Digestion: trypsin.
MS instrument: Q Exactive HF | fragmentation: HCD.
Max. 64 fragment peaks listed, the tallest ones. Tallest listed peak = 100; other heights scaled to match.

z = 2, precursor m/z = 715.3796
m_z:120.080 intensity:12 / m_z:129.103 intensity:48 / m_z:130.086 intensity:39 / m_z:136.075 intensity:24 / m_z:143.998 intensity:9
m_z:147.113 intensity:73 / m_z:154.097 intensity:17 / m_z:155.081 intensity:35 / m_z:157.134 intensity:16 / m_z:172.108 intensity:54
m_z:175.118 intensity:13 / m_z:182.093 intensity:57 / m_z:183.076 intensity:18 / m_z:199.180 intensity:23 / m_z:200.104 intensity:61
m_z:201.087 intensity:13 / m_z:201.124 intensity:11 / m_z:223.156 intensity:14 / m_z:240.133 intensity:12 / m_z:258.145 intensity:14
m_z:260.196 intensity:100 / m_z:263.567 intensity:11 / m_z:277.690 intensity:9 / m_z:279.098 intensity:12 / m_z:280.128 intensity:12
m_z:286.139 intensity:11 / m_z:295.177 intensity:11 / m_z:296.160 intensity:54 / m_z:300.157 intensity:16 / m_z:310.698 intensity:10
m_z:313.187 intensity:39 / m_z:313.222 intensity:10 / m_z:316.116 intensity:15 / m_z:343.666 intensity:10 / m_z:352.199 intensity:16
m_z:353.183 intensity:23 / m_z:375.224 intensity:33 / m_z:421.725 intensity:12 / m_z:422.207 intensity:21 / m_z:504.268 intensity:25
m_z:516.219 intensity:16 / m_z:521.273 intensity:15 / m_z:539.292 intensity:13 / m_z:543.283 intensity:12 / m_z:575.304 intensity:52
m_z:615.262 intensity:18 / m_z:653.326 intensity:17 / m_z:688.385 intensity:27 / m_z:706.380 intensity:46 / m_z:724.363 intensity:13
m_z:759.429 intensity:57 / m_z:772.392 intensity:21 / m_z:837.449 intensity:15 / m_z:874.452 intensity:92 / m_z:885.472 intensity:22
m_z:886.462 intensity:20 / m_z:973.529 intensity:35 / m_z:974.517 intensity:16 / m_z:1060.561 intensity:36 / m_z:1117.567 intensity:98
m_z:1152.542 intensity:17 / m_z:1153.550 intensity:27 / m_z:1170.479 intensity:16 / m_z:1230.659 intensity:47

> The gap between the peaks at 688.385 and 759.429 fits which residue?
The step is 71.044; alanine (A) has residue mass 71.037 and matches it.

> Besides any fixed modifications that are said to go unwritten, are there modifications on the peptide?
No, none to report.

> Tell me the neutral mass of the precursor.
1428.745 Da, calculated as (m/z − 1.00728) × 2.

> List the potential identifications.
{"QALGSVDALAEDLK": "99%"}

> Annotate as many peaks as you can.
129.103 y1-H2O, 130.086 y1-NH3, 147.113 y1, 172.108 a2, 182.093 b2-H2O, 183.076 b2-NH3, 200.104 b2, 201.087 AE internal, 240.133 LGS-H2O internal, 258.145 LGS internal, 260.196 y2, 286.139 VDA internal, 295.177 b3-H2O, 296.160 b3-NH3, 300.157 DAL internal, 313.187 b3, 316.116 AED internal, 352.199 b4-H2O, 353.183 b4-NH3, 375.224 y3, 504.268 y4, 575.304 y5, 653.326 b7-H2O, 688.385 y6, 706.380 prec-H2O 2+, 724.363 b8-H2O, 759.429 y7, 837.449 b9-H2O, 874.452 y8, 973.529 y9, 1060.561 y10, 1117.567 y11, 1152.542 b12-H2O, 1153.550 b12-NH3, 1230.659 y12

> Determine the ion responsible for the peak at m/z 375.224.
mz=375.224; ion=y3; description=the last 3 residues (DLK), charge 1+